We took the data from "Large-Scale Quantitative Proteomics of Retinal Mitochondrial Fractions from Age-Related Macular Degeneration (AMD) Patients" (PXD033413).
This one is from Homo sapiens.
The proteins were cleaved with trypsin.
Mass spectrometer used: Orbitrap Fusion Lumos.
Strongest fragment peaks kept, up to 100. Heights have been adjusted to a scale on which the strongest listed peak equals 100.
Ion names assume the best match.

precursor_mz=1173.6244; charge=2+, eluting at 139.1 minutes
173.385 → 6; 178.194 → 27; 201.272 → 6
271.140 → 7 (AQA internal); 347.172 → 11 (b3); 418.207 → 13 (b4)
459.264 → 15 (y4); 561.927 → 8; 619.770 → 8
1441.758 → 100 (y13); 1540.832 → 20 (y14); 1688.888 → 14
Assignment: FAQALQFVPETQVSLLDNGLR
Confidence: good
Alternative assignments: none close
Modified residues: none
Monoisotopic mass: 2345.2379 Da
Precursor error: -1.6 ppm
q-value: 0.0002
Protein's organism: Homo sapiens
Observed mass: 2345.234 Da
Specificity: one end was not made by the enzyme
Order not fixed by the main ion series: F1-Q3, L5-F7, P9-D17, N18-R21